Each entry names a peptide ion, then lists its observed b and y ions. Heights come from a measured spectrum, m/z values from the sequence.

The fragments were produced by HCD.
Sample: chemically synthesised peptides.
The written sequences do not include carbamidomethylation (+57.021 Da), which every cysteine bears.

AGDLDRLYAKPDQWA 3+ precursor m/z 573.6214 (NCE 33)
```
129.066/0.39 b2
244.093/0.49 b3
276.134/0.27 y2
357.177/0.12 b4
616.273/0.22 y5
628.305/0.17 b6
681.844/0.14 y11++
722.365/0.23 b13++
738.386/0.42 y12++
741.389/0.30 b7
795.899/0.36 y13++
815.405/0.22 y7
824.410/0.62 y14++
904.452/0.42 b8
975.489/1.00 b9
1103.584/0.26 b10
```

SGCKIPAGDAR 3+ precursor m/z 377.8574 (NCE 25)
```
145.061/0.13 b2
175.119/0.05 y1
181.095/0.01 y3++
209.606/0.01 y4++
217.097/0.01 b4++
246.156/0.82 y2
273.639/0.03 b5++
293.651/0.63 y6++
305.091/0.20 b3
322.165/0.14 b6++
350.193/0.01 y7++
357.684/0.03 b7++
361.183/0.07 y3
386.195/0.01 b8++
414.240/0.02 y8++
418.204/0.60 y4
433.186/0.18 b4
489.242/0.59 y5
494.256/0.11 y9++
522.766/0.08 y10++
546.270/0.55 b5
586.294/1.00 y6
643.323/0.01 b6
699.378/0.08 y7
714.360/0.01 b7
771.382/0.01 b8
827.473/0.01 y8
```

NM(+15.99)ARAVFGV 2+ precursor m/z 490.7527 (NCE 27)
```
118.086/0.23 y1
175.108/0.69 y2
262.086/0.18 b2
280.634/0.05 b5++
322.176/0.39 y3
330.168/0.15 b6++
333.123/0.01 b3
403.703/0.11 b7++
432.213/0.12 b8++
433.731/0.02 y8++
489.224/0.03 b4
492.282/0.01 y5
560.261/0.09 b5
648.383/0.09 y6
659.329/1.00 b6
719.420/0.51 y7
806.398/0.71 b7
863.419/0.40 b8
866.455/0.02 y8
```

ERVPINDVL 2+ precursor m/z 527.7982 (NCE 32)
```
132.102/0.11 y1
231.170/0.04 y2
241.640/0.02 b4++
286.151/0.04 b2
298.182/0.01 b5++
355.203/0.03 b6++
385.219/0.09 b3
412.717/0.08 b7++
462.251/0.02 b8++
595.356/0.17 b5
709.399/0.11 b6
824.426/1.00 b7
923.495/0.10 b8
```

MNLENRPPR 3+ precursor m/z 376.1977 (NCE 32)
```
175.119/0.23 y1
185.116/0.01 y3++
246.091/0.07 b2
263.166/0.03 y4++
272.172/0.07 y2
320.188/0.49 y5++
369.224/0.39 y3
384.709/0.22 y6++
441.251/0.54 y7++
498.273/1.00 y8++
639.369/0.02 y5
768.411/0.02 y6
```